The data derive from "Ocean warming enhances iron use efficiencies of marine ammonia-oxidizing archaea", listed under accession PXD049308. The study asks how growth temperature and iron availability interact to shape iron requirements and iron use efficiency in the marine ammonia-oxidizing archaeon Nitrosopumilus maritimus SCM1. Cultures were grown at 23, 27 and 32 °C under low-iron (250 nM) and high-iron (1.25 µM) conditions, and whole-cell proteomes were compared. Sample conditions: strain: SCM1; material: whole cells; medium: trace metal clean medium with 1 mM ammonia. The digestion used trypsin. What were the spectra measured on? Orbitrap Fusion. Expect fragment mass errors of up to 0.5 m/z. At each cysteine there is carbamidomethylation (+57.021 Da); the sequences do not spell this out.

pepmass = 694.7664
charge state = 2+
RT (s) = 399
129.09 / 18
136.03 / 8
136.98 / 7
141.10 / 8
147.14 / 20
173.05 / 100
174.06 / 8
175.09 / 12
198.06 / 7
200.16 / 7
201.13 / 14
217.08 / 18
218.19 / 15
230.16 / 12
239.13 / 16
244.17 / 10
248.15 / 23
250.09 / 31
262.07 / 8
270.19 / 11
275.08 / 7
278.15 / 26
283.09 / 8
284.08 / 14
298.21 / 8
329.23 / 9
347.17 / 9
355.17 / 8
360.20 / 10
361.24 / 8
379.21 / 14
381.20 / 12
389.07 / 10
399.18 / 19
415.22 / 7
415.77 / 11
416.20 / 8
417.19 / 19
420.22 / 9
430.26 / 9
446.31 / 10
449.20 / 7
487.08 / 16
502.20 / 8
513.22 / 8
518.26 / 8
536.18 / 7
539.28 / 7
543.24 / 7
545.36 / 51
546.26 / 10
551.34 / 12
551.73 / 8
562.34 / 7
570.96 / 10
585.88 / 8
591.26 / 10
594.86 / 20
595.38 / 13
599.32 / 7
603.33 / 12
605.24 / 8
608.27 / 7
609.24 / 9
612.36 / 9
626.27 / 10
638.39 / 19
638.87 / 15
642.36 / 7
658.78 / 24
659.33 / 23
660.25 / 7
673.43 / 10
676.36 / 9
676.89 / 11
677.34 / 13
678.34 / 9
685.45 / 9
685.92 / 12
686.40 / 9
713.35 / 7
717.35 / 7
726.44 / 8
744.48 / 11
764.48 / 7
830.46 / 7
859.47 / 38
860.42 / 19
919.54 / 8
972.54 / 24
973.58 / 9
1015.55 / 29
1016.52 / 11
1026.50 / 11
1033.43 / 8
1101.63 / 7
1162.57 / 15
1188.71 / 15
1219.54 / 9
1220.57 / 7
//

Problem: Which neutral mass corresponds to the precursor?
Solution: (m/z − 1.00728) × 2 = 1387.518 Da.

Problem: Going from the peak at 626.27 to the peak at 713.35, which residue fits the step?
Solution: A difference of 87.08 is observed; it matches serine (S), residue mass 87.03.

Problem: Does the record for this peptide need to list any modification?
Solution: No.

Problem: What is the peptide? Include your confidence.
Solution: NYTCSSCNTQGP
Est. probability: 99%

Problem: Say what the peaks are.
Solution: 136.03 (Imm-Y) | 173.05 (y2) | 250.09 (a2) | 278.15 (b2) | 283.09 (y3-H2O) | 284.08 (y3-NH3) | 379.21 (b3) | 539.28 (b4) | 608.27 (b5-H2O) | 609.24 (b5-NH3) | 626.27 (b5) | 676.36 (y6) | 685.92 (p-H2O++) | 713.35 (b6)